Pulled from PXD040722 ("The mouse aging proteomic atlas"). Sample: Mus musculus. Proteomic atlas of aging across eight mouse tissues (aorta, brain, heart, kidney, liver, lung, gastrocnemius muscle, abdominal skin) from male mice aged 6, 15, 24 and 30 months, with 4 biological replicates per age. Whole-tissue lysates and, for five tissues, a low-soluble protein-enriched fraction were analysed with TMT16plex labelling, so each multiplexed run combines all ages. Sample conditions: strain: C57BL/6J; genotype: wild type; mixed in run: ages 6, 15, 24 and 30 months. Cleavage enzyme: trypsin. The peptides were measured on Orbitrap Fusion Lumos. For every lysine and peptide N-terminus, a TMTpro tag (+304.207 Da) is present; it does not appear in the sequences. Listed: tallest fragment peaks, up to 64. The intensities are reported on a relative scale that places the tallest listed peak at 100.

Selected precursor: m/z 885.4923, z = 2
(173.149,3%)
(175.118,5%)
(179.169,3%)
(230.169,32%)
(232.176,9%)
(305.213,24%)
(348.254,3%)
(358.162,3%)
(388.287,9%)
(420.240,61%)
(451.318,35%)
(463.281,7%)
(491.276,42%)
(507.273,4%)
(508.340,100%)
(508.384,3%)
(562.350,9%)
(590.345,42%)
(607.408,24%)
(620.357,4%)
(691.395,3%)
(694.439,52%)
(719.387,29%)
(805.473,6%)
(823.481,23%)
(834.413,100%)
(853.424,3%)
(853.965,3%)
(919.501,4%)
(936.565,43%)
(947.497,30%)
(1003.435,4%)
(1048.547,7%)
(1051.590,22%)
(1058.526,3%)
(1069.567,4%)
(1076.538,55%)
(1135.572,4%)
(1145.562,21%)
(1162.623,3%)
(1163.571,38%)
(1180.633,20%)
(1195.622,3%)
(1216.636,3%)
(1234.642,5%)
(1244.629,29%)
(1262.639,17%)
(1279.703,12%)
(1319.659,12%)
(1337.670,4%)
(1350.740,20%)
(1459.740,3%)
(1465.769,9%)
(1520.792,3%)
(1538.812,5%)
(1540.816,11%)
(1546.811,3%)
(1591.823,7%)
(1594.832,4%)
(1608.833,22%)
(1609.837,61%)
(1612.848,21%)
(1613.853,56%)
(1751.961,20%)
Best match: DAVEDLESVGK, very strong, 99%
Calculated mass: 1768.9704 Da | Protein match: Dermcidin (DCD, P81605) | Location: 86-96 | Measured neutral mass: 1768.970 Da
Fragment annotation: 305.213 (intact tag), 358.162 (int(EDL)), 420.240 (b1), 451.318 (y1), 463.281 (a2), 491.276 (b2), 508.340 (y2), 562.350 (a3), 590.345 (b3), 607.408 (y3), 691.395 (a4), 694.439 (y4), 719.387 (b4), 805.473 (y5-H2O), 823.481 (y5), 834.413 (b5), 919.501 (a6), 936.565 (y6), 947.497 (b6), 1048.547 (a7), 1051.590 (y7), 1058.526 (b7-H2O), 1076.538 (b7), 1135.572 (a8), 1145.562 (b8-H2O), 1162.623 (y8-H2O), 1163.571 (b8), 1180.633 (y8), 1234.642 (a9), 1244.629 (b9-H2O), 1262.639 (b9), 1279.703 (y9), 1319.659 (b10), 1350.740 (y10)